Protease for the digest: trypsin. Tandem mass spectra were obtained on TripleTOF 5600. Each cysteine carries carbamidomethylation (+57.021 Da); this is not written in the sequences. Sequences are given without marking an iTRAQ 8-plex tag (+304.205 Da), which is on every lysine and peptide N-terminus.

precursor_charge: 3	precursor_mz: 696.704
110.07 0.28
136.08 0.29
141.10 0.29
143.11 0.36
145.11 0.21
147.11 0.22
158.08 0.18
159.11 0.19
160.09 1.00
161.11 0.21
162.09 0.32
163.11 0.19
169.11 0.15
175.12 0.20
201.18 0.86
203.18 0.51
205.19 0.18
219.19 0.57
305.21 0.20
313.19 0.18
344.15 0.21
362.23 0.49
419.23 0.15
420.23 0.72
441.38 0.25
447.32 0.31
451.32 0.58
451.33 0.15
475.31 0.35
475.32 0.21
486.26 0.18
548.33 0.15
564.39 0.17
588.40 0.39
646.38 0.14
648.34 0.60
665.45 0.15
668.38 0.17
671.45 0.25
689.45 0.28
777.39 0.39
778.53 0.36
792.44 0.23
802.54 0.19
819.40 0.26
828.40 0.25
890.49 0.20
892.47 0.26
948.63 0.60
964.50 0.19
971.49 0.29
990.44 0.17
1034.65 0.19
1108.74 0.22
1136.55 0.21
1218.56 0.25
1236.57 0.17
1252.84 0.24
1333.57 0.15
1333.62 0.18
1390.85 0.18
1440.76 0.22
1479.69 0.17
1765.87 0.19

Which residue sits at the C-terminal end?
Residue: lysine (K).

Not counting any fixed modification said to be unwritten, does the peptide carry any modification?
No modifications to list.

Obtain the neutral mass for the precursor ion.
2087.090 Da, obtained as 3 × (m/z − 1.00728).

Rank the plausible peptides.
- DLDELSRYPEDK | 99%

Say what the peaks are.
b1	420.23
y1	451.32
b4	777.39
immonium Y	136.08
b11²⁺	819.40
y4	792.44
y9	1440.76
b5	890.49
whole tag	305.21
y2-H2O	548.33

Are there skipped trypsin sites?
Number missed: 1, directly after R7.